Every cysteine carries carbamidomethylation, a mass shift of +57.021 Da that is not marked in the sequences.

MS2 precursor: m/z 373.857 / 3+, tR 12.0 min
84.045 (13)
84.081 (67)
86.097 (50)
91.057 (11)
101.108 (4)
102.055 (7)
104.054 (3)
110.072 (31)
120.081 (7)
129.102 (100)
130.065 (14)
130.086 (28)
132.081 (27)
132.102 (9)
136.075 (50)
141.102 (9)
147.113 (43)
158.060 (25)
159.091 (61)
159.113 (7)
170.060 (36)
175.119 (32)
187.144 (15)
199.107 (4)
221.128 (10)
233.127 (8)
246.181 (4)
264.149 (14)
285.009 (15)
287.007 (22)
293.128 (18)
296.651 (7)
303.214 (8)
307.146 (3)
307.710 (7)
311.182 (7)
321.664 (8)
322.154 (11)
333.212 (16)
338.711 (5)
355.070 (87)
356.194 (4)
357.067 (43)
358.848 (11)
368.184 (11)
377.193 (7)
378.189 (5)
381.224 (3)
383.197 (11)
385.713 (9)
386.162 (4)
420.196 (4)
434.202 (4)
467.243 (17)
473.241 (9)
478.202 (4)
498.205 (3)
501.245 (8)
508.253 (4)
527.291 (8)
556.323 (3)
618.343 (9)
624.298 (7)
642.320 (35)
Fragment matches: 147.113 (y1) | 246.181 (y2) | 333.212 (y3) | 527.291 (y5) | 264.149 (y5++) | 642.320 (y6) | 321.664 (y6++) | 385.713 (y7++) | 467.243 (y8++) | 129.102 (y1-H2O) | 130.086 (y1-NH3) | 322.154 (a2) | 368.184 (p-NH3+++) | 84.081 (imm(K-NH3)) | 101.108 (imm(K)) | 110.072 (imm(H)) | 136.075 (imm(Y)) | 159.091 (imm(W))
First choice: WYKDGHSVK (0.99)
Mods: none; Theoretical neutral mass: 1118.5509 Da; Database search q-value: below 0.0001; Source protein: W2 domain-containing protein (100115368, A0A7M7LUF7); Taxon: Nasonia vitripennis; Measured neutral mass: 1118.549 Da

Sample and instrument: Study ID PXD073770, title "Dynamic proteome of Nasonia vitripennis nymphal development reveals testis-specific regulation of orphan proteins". The biological material was derived from Nasonia vitripennis. For digestion, trypsin was used. Measured on Q Exactive HF.